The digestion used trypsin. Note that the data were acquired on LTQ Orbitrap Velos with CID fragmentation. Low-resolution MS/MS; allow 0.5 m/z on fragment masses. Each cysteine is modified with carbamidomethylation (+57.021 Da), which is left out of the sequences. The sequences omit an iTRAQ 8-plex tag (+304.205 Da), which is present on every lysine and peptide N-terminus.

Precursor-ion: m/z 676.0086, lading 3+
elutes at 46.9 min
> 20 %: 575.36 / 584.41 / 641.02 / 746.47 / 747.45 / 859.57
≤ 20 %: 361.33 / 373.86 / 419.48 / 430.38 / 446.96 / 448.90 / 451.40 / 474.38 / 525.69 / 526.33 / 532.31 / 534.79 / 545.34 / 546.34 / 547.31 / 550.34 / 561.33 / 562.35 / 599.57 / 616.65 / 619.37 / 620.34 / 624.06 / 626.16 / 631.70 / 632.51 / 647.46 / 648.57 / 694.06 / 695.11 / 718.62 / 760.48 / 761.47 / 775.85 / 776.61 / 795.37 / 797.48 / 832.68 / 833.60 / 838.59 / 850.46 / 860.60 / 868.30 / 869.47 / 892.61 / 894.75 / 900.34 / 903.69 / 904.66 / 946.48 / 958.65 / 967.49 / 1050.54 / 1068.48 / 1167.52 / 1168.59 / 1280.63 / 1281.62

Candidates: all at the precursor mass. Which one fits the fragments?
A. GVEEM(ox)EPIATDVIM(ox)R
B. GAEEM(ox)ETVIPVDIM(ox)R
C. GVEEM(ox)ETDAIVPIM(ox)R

Choose B, GAEEM(ox)ETVIPVDIM(ox)R. Totals of matched b and y ions: 3 for A, 14 for B and 4 for C.

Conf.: 99%
Marked peaks: 373.86 -> y6^2+ | 430.38 -> y7^2+ | 532.31 -> y4-H2O | 534.79 -> b7^2+ | 550.34 -> y4 | 575.36 -> b8-H2O^2+ | 584.41 -> b8^2+ | 641.02 -> b9^2+ | 746.47 -> y6 | 747.45 -> y6 M+1 | 797.48 -> y13^2+ | 838.59 -> b5 | 859.57 -> y7 | 860.60 -> y7 M+1 | 958.65 -> y8 | 967.49 -> b6 | 1050.54 -> b7-H2O | 1068.48 -> b7 | 1167.52 -> b8 | 1168.59 -> b8 M+1 | 1280.63 -> b9 | 1281.62 -> b9 M+1